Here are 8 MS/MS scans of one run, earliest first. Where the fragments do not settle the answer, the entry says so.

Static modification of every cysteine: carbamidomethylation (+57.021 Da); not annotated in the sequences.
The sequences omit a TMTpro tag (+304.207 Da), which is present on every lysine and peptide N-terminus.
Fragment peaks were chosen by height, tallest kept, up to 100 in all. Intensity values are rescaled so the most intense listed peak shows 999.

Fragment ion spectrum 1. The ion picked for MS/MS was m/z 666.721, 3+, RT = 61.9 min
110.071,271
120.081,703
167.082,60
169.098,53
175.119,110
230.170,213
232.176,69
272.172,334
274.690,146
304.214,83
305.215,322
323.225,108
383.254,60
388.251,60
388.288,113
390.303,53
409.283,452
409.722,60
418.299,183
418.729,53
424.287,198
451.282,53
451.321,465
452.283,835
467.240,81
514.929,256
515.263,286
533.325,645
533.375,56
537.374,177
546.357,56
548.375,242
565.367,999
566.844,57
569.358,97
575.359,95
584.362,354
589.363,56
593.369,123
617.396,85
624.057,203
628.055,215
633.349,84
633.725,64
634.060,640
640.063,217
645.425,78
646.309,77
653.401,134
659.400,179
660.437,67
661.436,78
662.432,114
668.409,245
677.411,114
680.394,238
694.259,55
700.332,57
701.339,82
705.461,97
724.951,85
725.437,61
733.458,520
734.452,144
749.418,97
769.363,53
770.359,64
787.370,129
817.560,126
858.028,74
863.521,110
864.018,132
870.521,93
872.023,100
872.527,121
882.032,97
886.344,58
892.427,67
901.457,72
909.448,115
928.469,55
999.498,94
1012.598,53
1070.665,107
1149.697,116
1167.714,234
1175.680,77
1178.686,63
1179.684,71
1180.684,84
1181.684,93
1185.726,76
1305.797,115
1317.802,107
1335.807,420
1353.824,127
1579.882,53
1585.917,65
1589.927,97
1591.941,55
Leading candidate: FIPAPPSS[Phospho]PLRK
Match probability: 90%
Other possibilities: FIPAPPS[Phospho]SPLRK (confidence 10%)
Same sequence; the site is what is uncertain.
Formula: C78[13C]14H151N18[15N]4O24P
Protein: CCR4-NOT transcription complex subunit 10 (CNOT10, Q9H9A5)
Protein's organism: Homo sapiens
Interpreted peaks, taking the likeliest candidate: 451.321 y1; 304.214 y2²⁺; 817.560 y4; 409.283 y4²⁺; 633.349 y8²⁺; 452.283 b1; 565.367 b2; 733.458 b4; 1070.665 y7-H3PO4; 1167.714 y8-H3PO4; 584.362 y8-H3PO4²⁺; 1335.807 y10-H3PO4; 668.409 y10-H3PO4²⁺; 724.951 y11-H3PO4²⁺; 725.437 b11-H3PO4²⁺; 424.287 a1; 537.374 a2; 705.461 a4; 634.060 precursor-H3PO4³⁺; 169.098 int PA; 120.081 Imm-F; 305.215 intact tag

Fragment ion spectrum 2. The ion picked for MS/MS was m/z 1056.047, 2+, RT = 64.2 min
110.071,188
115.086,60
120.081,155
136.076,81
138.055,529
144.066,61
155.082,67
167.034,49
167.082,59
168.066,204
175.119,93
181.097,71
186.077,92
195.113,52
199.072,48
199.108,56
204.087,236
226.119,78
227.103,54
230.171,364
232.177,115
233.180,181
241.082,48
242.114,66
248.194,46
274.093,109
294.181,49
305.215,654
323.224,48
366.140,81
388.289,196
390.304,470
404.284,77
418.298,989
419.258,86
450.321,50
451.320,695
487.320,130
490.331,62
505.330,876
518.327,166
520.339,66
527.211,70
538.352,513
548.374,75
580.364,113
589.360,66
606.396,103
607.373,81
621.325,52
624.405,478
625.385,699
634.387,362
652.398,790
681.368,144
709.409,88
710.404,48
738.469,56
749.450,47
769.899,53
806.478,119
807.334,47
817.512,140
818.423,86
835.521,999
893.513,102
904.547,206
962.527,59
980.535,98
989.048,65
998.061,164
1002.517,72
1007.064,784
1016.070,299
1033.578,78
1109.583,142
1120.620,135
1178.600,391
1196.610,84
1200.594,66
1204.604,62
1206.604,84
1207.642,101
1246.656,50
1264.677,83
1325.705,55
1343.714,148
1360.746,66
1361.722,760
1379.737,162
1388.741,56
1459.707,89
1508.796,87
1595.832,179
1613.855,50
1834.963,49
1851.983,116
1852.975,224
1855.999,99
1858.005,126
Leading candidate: ISFPGSSES[Phospho]PLSSK
Match probability: 99%
Formula: C78[13C]14H150N17[15N]4O32P
Protein: Zinc finger homeobox protein 3 (ZFHX3, Q15911)
Protein's organism: Homo sapiens
Interpreted peaks: 451.320 y1; 538.352 y2; 625.385 y3; 738.469 y4; 835.521 y5; 1002.517 y6; 1459.707 y11; 418.298 b1; 505.330 b2; 652.398 b3; 749.450 b4; 806.478 b5; 893.513 b6; 980.535 b7; 1109.583 b8; 520.339 y2-H2O; 607.373 y3-H2O; 817.512 y5-H2O; 904.547 y6-H3PO4; 1033.578 y7-H3PO4; 1120.620 y8-H3PO4; 1200.594 y8-H2O; 1207.642 y9-H3PO4; 1264.677 y10-H3PO4; 1361.722 y11-H3PO4; 681.368 y11-H3PO4²⁺; 1508.796 y12-H3PO4; 1595.832 y13-H3PO4; 487.320 b2-H2O; 634.387 b3-H2O; 962.527 b7-H2O; 1178.600 b9-H3PO4; 1388.741 b11-H3PO4; 390.304 a1; 624.405 a3; 1007.064 precursor-H3PO4²⁺; 155.082 int PG; 242.114 int PGS; 120.081 Imm-F; 305.215 intact tag

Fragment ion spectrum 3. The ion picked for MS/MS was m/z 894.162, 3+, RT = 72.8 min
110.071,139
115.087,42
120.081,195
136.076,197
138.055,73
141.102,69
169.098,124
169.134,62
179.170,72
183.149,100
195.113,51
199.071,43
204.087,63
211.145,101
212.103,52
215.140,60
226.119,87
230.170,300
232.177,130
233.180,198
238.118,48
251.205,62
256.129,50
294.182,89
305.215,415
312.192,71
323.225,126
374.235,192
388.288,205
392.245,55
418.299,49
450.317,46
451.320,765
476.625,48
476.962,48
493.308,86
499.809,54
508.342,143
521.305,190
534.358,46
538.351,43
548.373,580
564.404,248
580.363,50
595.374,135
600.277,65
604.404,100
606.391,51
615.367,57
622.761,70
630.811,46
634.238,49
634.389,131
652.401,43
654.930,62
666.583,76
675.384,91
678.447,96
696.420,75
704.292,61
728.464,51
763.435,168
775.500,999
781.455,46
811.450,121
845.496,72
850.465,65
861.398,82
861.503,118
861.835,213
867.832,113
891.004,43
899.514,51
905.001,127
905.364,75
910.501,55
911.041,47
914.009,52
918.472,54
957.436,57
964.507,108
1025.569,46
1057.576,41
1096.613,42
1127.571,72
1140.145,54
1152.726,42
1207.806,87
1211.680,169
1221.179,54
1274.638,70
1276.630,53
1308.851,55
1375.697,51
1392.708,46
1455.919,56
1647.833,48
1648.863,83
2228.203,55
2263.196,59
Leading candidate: S[Phospho]FLESNYFTKPNLK
Match probability: 85%
Formula: C103[13C]21H194N21[15N]6O35P
Protein: Zinc finger C3H1 domain-containing protein (ZFC3H1, O60293)
Protein's organism: Homo sapiens
Interpreted peaks: 451.320 y1; 564.404 y2; 678.447 y3; 775.500 y4; 1207.806 y5; 604.404 y5²⁺; 1308.851 y6; 654.930 y6²⁺; 1455.919 y7; 728.464 y7²⁺; 1096.613 y13-NH3²⁺; 521.305 b2-H3PO4; 634.389 b3-H3PO4; 763.435 b4-H3PO4; 850.465 b5-H3PO4; 964.507 b6-H3PO4; 1127.571 b7-H3PO4; 1274.638 b8-H3PO4; 1375.697 b9-H3PO4; 861.503 precursor-H3PO4³⁺; 120.081 Imm-F; 136.076 Imm-Y; 305.215 intact tag; 861.835 precursor-H3PO4³⁺ isotope

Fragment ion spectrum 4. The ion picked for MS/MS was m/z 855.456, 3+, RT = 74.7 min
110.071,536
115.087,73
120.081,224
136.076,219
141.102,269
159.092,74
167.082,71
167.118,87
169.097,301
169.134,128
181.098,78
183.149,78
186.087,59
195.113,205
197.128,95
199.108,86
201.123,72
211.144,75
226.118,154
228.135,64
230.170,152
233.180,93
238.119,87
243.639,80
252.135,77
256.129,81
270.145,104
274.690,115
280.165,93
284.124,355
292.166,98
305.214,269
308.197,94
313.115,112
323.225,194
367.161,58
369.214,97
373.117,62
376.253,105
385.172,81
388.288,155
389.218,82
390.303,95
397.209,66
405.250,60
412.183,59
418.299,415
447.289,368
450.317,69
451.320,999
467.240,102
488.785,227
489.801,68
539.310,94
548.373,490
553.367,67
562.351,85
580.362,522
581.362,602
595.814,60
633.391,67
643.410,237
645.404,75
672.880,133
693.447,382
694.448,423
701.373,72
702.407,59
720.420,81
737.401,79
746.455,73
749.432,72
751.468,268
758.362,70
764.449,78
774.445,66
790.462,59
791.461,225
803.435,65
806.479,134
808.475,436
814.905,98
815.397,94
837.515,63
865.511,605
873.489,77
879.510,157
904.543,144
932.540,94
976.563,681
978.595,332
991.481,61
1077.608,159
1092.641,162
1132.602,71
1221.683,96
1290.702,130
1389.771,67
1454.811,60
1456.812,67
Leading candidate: LYIGNLNES[Phospho]VTPADLEK
Match probability: 98%
Formula: C99[13C]14H185N22[15N]4O38P
Protein: Insulin-like growth factor 2 mRNA-binding protein 1 (IGF2BP1, Q9NZI8)
Protein's organism: Homo sapiens
Interpreted peaks: 451.320 y1; 580.362 y2; 693.447 y3; 808.475 y4; 879.510 y5; 976.563 y6; 488.785 y6²⁺; 1077.608 y7; 539.310 y7²⁺; 418.299 b1; 581.362 b2; 694.448 b3; 751.468 b4; 865.511 b5; 978.595 b6; 1092.641 b7; 1221.683 b8; 562.351 y2-H2O; 790.462 y4-H2O; 1290.702 b9-H3PO4; 1389.771 b10-H3PO4; 390.303 a1; 553.367 a2; 837.515 a5; 141.102 int PA-CO; 169.097 int PA; 181.098 int TP-H2O; 199.108 int TP; 201.123 int VT; 228.135 int NL; 252.135 int TPA-H2O; 270.145 int TPA; 284.124 int PAD; 369.214 int VTPA; 385.172 int TPAD; 397.209 int PADL; 136.076 Imm-Y; 305.214 intact tag

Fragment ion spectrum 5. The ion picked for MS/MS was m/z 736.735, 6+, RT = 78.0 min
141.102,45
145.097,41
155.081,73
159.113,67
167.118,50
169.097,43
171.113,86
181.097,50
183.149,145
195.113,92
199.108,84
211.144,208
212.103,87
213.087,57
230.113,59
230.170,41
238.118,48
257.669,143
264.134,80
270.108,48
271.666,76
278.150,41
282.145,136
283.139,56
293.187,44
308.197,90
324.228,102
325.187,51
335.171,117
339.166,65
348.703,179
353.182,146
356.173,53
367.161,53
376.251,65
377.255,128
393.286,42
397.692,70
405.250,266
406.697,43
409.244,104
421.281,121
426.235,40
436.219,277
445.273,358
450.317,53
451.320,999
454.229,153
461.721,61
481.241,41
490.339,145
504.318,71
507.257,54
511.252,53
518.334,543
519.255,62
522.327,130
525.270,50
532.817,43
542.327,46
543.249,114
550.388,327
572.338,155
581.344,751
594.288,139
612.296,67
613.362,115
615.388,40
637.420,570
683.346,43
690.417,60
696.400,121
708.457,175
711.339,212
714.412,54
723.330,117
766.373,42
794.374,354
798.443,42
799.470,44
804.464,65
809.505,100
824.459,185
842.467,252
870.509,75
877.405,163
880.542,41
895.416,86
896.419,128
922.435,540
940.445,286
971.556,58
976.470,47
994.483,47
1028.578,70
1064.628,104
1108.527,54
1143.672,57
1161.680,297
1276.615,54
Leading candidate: AS[Phospho]PATQPPPLLPPSATGPDATVGGPAPTPLLPPSATASVK
Match probability: 90%
Formula: C184[13C]14H323N44[15N]4O62P
Protein: KH domain-containing, RNA-binding, signal transduction-associated protein 1 (KHDRBS1, Q07666)
Protein's organism: Homo sapiens
Interpreted peaks: 451.320 y1; 550.388 y2; 637.420 y3; 708.457 y4; 809.505 y5; 880.542 y6; 1064.628 y8; 532.817 y8²⁺; 1161.680 y9; 581.344 y9²⁺; 376.251 b1; 543.249 b2; 711.339 b4; 940.445 b6; 1143.672 y9-H2O; 572.338 y9-H2O²⁺; 445.273 b2-H3PO4; 542.327 b3-H3PO4; 613.362 b4-H3PO4; 714.412 b5-H3PO4; 794.374 b5-H2O; 842.467 b6-H3PO4; 922.435 b6-H2O; 683.346 a4; 141.102 int PA-CO; 155.081 int GP; 167.118 int PP-CO; 169.097 int PA; 171.113 int PT-CO; 181.097 int PT-H2O; 183.149 int PL-CO; 195.113 int PP; 199.108 int PT; 211.144 int PL; 212.103 int GGP; 213.087 int PD; 230.113 int TQ; 264.134 int PPS-H2O; 270.108 int GPD; 282.145 int PPS; 283.139 int GGPA; 308.197 int PPL; 324.228 int PLL; 353.182 int PPSA; 405.250 int PPPL; 409.244 int PTPL; 421.281 int PPLL; 454.229 int PPSAT; 511.252 int PPSATG; 518.334 int PPPLL; 522.327 int PTPLL; 525.270 int PPSATA; 615.388 int PPPLLP

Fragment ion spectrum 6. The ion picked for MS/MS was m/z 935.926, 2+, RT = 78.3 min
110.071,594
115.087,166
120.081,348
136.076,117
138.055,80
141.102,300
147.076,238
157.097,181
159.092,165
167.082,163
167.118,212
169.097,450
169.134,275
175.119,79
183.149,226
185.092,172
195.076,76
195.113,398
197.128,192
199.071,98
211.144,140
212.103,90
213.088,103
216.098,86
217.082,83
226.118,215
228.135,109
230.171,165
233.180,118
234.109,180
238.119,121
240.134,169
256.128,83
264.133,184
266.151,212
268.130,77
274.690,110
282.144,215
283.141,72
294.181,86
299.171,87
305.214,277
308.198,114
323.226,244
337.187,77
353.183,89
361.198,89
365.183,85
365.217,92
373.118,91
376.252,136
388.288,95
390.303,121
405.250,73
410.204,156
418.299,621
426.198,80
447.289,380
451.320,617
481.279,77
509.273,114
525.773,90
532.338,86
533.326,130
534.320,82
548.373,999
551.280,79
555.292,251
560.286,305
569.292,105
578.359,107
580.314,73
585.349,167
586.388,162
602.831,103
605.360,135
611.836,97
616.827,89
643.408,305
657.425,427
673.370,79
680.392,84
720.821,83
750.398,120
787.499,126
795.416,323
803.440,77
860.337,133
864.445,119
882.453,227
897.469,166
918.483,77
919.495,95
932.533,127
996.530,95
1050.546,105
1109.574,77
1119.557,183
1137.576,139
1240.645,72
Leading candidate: IDFDSVS[Phospho]SIMASSQ
Match probability: 90%
Other possibilities: IDFDSVSS[Phospho]IMASSQ (confidence 5%)
Same sequence; the site is what is uncertain.
Formula: C70[13C]7H125N16[15N]2O31PS
Protein: Eukaryotic translation initiation factor 3 subunit K (EIF3K, Q9UBQ5)
Protein's organism: Homo sapiens
Interpreted peaks, taking the likeliest candidate: 147.076 y1; 234.109 y2; 418.299 b1; 533.326 b2; 680.392 b3; 795.416 b4; 882.453 b5; 216.098 y2-H2O; 217.082 y2-NH3; 864.445 b5-H2O; 1050.546 b7-H3PO4; 1137.576 b8-H3PO4; 390.303 a1; 120.081 Imm-F; 305.214 intact tag

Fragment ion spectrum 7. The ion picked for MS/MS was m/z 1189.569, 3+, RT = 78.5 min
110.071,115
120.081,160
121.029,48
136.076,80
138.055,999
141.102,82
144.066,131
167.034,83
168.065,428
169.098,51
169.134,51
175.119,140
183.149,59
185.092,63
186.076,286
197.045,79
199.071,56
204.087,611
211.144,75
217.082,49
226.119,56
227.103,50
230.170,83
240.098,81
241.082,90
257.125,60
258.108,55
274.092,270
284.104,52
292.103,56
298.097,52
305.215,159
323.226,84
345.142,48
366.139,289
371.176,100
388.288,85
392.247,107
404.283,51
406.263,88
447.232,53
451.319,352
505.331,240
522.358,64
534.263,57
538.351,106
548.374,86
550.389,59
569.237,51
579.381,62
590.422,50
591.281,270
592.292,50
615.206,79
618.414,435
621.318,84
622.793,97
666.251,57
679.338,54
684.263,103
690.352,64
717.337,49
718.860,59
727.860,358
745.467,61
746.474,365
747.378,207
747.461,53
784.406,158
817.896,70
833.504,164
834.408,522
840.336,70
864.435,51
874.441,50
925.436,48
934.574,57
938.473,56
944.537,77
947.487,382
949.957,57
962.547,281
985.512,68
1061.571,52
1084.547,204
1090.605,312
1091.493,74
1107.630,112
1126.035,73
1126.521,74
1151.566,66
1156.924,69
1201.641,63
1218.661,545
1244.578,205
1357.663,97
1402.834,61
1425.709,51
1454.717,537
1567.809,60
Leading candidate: SLLQSEQQPS[Phospho]WTDDLPLCHLSGVGSASNR
Match probability: 90%
Other possibilities: SLLQSEQQPSWT[Phospho]DDLPLCHLSGVGSASNR (confidence 10%)
Same sequence; the site is what is uncertain.
Formula: C142[13C]7H238N41[15N]2O54PS
Protein: TGF-beta-activated kinase 1 and MAP3K7-binding protein 1 (TAB1, Q15750)
Protein's organism: Homo sapiens
Interpreted peaks, taking the likeliest candidate: 175.119 y1; 447.232 y4; 534.263 y5; 591.281 y6; 690.352 y7; 747.378 y8; 834.408 y9; 947.487 y10; 1084.547 y11; 1244.578 y12; 622.793 y12²⁺; 1357.663 y13; 679.338 y13²⁺; 1454.717 y14; 727.860 y14²⁺; 1567.809 y15; 784.406 y15²⁺; 949.957 y18²⁺; 392.247 b1; 505.331 b2; 618.414 b3; 746.474 b4; 833.504 b5; 962.547 b6; 1090.605 b7; 1218.661 b8; 718.860 y14-H2O²⁺; 1126.035 y21-H3PO4²⁺; 944.537 b6-H2O; 1201.641 b8-NH3; 590.422 a3; 183.149 int LP-CO; 199.071 int SE-H2O; 211.144 int LP; 217.082 int SE; 226.119 int QP; 240.098 int EQ-H2O; 257.125 int QQ; 258.108 int EQ; 298.097 int CH; 345.142 int QSE; 371.176 int PLC; 621.318 int PLCHL; 110.071 Imm-H; 305.215 intact tag

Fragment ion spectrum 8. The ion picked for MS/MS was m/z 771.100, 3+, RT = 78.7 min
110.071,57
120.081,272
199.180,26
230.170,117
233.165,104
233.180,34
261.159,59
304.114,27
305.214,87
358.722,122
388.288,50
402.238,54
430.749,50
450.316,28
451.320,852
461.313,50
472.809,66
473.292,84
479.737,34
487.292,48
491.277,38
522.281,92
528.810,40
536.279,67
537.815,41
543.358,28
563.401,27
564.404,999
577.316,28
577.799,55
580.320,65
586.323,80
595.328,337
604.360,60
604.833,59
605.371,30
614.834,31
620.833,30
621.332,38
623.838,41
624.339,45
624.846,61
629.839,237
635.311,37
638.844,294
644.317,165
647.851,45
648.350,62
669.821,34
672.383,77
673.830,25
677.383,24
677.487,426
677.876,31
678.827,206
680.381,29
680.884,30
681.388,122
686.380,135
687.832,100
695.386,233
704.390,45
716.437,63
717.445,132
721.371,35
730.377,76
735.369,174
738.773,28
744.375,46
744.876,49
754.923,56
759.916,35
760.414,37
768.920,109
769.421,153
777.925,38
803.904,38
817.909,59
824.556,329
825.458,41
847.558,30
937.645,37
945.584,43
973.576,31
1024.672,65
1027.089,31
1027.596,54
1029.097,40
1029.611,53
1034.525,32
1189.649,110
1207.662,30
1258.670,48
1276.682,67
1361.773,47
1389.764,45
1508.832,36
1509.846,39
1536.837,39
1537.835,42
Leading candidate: RVSS[Phospho]SGLTDSLFILK
Match probability: 75%
Other possibilities: RVS[Phospho]SSGLTDSLFILK (confidence 20%)
Same sequence; the site is what is uncertain.
Protein: DENN domain-containing protein 1B (DENND1B, Q6P3S1)
Protein's organism: Homo sapiens
Interpreted peaks, taking the likeliest candidate: 451.320 y1; 564.404 y2; 677.487 y3; 824.556 y4; 937.645 y5; 1024.672 y6; 461.313 b1; 479.737 b6²⁺; 536.279 b7²⁺; 644.317 b9²⁺; 687.832 b10²⁺; 744.375 b11²⁺; 817.909 b12²⁺; 543.358 b2-NH3; 716.437 b4-H3PO4; 358.722 b4-H3PO4²⁺; 402.238 b5-H3PO4²⁺; 430.749 b6-H3PO4²⁺; 973.576 b7-H3PO4; 487.292 b7-H3PO4²⁺; 537.815 b8-H3PO4²⁺; 577.799 b8-H2O²⁺; 1189.649 b9-H3PO4; 595.328 b9-H3PO4²⁺; 635.311 b9-H2O²⁺; 1276.682 b10-H3PO4; 638.844 b10-H3PO4²⁺; 678.827 b10-H2O²⁺; 1389.764 b11-H3PO4; 695.386 b11-H3PO4²⁺; 735.369 b11-H2O²⁺; 1536.837 b12-H3PO4; 768.920 b12-H3PO4²⁺; 825.458 b13-H3PO4²⁺; 233.165 int LF-CO; 261.159 int LF; 304.114 int TDS; 120.081 Imm-F; 305.214 intact tag; 744.876 b11²⁺ isotope; 769.421 b12-H3PO4²⁺ isotope; 1537.835 b12-H3PO4 isotope

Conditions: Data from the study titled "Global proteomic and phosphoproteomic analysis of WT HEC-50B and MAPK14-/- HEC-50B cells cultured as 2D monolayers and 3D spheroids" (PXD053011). Species sampled: Homo sapiens. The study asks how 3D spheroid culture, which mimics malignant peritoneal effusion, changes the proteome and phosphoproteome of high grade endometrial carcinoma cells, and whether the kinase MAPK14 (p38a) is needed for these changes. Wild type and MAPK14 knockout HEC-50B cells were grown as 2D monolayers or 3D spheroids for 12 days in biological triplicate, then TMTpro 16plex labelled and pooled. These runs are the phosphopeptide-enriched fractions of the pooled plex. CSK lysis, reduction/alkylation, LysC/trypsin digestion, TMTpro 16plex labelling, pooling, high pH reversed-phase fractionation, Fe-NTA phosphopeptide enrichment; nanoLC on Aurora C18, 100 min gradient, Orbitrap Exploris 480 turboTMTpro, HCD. The sample: strain: HEC-50B; material: cells; time: 12 days culture; extract: phosphopeptides (Fe-NTA enrichment); mixed conditions: wild type and MAPK14 knockout, 2D monolayer and 3D spheroid; fraction: 1. Enzyme: trypsin. Spectra were acquired by HCD fragmentation; the instrument was Orbitrap Exploris 480.